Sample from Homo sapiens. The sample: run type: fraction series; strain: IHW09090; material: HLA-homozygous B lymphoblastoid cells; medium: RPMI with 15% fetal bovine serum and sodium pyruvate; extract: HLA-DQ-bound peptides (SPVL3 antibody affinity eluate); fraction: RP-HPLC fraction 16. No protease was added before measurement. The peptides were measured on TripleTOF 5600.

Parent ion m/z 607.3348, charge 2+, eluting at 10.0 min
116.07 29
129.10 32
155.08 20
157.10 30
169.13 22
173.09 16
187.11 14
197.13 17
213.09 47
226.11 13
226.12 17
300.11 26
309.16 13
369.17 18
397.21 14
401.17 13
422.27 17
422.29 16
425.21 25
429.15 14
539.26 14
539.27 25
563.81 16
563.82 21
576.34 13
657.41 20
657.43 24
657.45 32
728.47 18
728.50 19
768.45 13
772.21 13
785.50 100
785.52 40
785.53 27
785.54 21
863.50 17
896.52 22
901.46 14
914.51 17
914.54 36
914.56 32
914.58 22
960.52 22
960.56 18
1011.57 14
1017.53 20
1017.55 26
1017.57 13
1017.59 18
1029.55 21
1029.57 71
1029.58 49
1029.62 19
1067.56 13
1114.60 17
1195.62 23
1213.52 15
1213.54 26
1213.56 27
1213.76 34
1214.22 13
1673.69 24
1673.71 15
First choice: SPDEGALVRAAK
Match confidence: 99%
Modifications: none
Species: Homo sapiens
Observed mass: 1212.655 Da
Assigned peaks:
| m/z | ion |
|---|---|
| 129.10 | y1-H2O |
| 157.10 | a2 |
| 300.11 | b3 |
| 401.17 | a4 |
| 429.15 | b4 |
| 563.81 | y11²⁺ |
| 657.43 | y6 |
| 728.47 | y7 |
| 768.45 | y8-NH3 |
| 785.50 | y8 |
| 896.52 | y9-H2O |
| 914.54 | y9 |
| 1011.57 | y10-H2O |
| 1029.57 | y10 |
| 1067.56 | b11 |